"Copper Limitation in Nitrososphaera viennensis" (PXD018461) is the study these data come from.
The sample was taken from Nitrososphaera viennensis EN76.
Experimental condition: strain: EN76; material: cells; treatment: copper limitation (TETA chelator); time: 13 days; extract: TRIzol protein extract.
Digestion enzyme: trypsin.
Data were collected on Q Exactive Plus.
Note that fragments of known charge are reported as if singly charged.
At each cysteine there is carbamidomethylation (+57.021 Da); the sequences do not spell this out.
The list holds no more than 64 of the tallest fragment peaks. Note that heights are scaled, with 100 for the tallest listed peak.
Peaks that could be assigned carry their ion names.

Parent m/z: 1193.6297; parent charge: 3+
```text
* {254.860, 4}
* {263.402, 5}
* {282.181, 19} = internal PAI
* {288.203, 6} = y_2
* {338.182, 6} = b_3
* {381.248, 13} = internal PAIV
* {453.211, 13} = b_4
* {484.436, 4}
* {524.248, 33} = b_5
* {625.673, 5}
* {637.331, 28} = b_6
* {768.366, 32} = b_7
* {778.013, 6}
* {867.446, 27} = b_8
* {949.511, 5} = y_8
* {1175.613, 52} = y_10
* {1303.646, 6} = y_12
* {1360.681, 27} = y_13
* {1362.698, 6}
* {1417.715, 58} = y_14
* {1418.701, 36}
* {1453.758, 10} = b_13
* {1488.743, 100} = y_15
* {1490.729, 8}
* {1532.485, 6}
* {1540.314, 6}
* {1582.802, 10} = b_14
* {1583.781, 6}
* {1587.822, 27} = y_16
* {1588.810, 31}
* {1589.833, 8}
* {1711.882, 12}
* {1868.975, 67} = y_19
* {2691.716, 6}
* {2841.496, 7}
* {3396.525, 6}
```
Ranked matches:
#1 SLHDALMVMKDVLEKPAIVAGGGAPEAYIANELR (confidence 99%)
Mods: none
Formula: C158H260N42O48S2
Mass error: +1.0 ppm
Share of listed intensity explained: 77%
Bond coverage: 17 of 33
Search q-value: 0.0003
Organism: Nitrososphaera viennensis
Neutral mass: 3577.867 Da
Order not fixed by the main ion series: S1-H3, M9-L13, P16-I18, G23-A24, P25-E26, A27-E32, L33-R34